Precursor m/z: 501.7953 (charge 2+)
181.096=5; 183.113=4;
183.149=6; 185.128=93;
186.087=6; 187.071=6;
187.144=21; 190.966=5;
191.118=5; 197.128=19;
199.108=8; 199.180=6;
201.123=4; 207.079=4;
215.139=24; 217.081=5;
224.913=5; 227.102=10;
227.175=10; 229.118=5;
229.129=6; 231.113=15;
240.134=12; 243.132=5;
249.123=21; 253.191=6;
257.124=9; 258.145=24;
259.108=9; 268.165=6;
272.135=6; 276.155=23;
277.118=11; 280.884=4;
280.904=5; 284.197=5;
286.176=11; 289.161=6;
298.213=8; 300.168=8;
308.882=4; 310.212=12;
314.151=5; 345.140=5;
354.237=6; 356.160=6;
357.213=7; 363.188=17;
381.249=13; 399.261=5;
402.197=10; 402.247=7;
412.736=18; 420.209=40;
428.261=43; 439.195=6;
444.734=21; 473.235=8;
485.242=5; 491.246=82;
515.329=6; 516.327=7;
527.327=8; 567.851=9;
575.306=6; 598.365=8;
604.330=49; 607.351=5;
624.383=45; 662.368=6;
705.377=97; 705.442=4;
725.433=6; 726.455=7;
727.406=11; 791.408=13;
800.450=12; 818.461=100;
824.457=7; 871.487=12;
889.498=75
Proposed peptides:
1) IALTIAGSEK 0.99
Modifications: none
Formula: C44H79N11O15
Precursor error: +0.3 ppm
Bonds covered: 8 of 9
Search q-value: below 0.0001
Protein match: Isoleucine--tRNA ligase (ileS, Q8KFL5)
Species: Chlorobaculum tepidum
Annotated peaks:
  185.128 b2
  187.144 int(LT-CO)
  197.128 int(LT-H2O)
  215.139 int(LT)
  217.081 int(SE)
  258.145 y2-H2O
  268.165 int(ALT-H2O)
  276.155 y2
  286.176 int(ALT)
  298.213 b3
  345.140 int(AGSE)
  363.188 y3
  381.249 b4-H2O
  399.261 b4
  402.197 y4-H2O
  420.209 y4
  473.235 y5-H2O
  491.246 y5
  604.330 y6
  705.377 y7
  800.450 y8-H2O
  818.461 y8
  871.487 y9-H2O
  889.498 y9
Likely co-fragmented peptide: LPEM[Oxidation]LLNR, 2+, precursor 501.28. Ions: y2 289.161, y3 402.247, y4 515.329, y5 662.368, y6 791.408

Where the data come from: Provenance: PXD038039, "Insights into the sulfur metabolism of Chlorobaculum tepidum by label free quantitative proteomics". Species: Chlorobaculum tepidum TLS. Sample details: material: whole cell lysate; time: 40 hours post incubation. Protease: trypsin. Fragment ions were generated by HCD.